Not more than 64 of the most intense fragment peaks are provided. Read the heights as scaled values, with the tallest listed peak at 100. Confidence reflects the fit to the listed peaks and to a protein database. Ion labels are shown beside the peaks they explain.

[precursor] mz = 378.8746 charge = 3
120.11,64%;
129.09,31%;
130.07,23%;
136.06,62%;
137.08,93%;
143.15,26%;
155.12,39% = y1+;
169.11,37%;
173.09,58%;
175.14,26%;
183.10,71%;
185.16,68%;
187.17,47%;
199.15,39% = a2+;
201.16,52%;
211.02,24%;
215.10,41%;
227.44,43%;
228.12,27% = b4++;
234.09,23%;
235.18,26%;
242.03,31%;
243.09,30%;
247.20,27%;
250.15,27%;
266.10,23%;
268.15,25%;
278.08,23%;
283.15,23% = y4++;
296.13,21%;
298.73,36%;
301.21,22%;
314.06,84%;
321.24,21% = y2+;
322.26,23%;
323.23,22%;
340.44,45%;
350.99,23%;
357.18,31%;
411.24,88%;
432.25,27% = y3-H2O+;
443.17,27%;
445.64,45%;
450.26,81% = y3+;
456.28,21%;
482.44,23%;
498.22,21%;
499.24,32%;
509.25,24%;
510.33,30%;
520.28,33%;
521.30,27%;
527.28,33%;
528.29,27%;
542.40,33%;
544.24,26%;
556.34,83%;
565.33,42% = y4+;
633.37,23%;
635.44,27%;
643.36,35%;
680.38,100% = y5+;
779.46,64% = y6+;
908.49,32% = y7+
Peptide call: LIEVDDER(+10.01)K(+8.01)
Conf.: high, 99%
Modified residues: a heavy SILAC label on R8 and a heavy SILAC label on K9
Molecular formula: C35[13C]12H81N7[15N]6O18
Calculated monoisotopic mass: 1133.6047 Da
Bond coverage: 7 of 8
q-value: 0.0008
Protein: Small ribosomal subunit protein eS6 (RPS6, P62753)
Residues: 15-23
Neutral mass: 1133.602 Da
Stretches of unproven order: none

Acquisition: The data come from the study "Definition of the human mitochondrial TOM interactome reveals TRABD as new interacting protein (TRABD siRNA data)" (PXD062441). Source species: Homo sapiens. Experimental condition: strain: HEK293 Flp-In T-REx; material: whole cell lysate; medium: SILAC DMEM high glucose with 10% dialyzed FBS; time: 72 h after siRNA transfection; silac mix: TRABD siRNA versus non-targeting siRNA. The proteins were cleaved with trypsin. Acquired on Orbitrap Ascend with HCD. Fragments were measured at unit resolution, so match them within 0.5 m/z.